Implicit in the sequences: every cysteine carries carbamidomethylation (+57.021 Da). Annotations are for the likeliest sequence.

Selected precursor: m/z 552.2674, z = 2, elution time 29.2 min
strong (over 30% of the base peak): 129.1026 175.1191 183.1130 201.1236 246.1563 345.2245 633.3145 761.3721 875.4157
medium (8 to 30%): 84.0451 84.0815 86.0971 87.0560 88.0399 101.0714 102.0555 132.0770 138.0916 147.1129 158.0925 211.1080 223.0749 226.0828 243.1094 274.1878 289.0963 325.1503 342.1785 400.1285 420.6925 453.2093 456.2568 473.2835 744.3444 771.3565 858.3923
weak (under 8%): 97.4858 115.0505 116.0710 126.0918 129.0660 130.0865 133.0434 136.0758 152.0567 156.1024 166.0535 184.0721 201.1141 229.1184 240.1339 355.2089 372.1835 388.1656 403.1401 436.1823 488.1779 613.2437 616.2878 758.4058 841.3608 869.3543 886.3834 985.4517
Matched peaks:
imm. E-H2O 84.0451
imm. N 87.0560
imm. Q 101.0714
a1 102.0555
imm. C(cam) 133.0434
y1-NH3 158.0925
y1 175.1191
a2 201.1236
b2-H2O 211.1080
b2 229.1184
internal NQ 243.1094
y2 246.1563
internal QC 289.0963
b3-H2O 325.1503
internal VNQ 342.1785
y3 345.2245
internal CQV 388.1656
internal NQC 403.1401
b4-H2O 453.2093
y4-NH3 456.2568
y4 473.2835
b5-H2O 613.2437
y5-NH3 616.2878
y5 633.3145
y6-NH3 744.3444
y6 761.3721
y7 875.4157
Potential peptides:
- EVNQCQVAR, probability 99%
Modifications: only the fixed ones; Monoisotopic mass: 1102.5189 Da; Error: +1.2 ppm; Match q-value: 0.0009; Order taken from the database: E1-V2

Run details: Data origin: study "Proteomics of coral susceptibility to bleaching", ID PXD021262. Digestion protease: trypsin. Mass spectrometer Q Exactive, fragmentation HCD.